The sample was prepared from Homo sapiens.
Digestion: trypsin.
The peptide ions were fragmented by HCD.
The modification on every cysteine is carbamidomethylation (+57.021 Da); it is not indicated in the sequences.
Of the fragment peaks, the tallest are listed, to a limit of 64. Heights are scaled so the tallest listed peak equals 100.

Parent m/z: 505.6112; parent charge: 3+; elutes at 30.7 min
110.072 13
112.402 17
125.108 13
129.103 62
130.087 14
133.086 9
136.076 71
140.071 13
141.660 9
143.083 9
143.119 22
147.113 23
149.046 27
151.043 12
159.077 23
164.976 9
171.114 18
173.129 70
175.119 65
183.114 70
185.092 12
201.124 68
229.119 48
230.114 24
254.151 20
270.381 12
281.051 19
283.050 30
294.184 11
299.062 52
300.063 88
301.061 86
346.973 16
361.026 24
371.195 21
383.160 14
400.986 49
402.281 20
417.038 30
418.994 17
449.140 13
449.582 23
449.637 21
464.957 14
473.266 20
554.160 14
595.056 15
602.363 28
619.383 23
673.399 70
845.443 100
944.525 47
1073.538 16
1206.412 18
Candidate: LSAAVEVGDAAEVKR, confident
PTMs: none
Calculated monoisotopic mass: 1513.8100 Da
Explained intensity: 37%
Protein: DNA polymerase epsilon catalytic subunit A (POLE, Q07864)
Protein's organism: Homo sapiens
Peak assignments: 173.129: a2; 175.119: y1; 183.114: b2-H2O; 201.124: b2; 230.114: internal-SAA; 254.151: b3-H2O; 371.195: internal-AAVE; 402.281: y3; 602.363: y5; 673.399: y6; 845.443: y8; 944.525: y9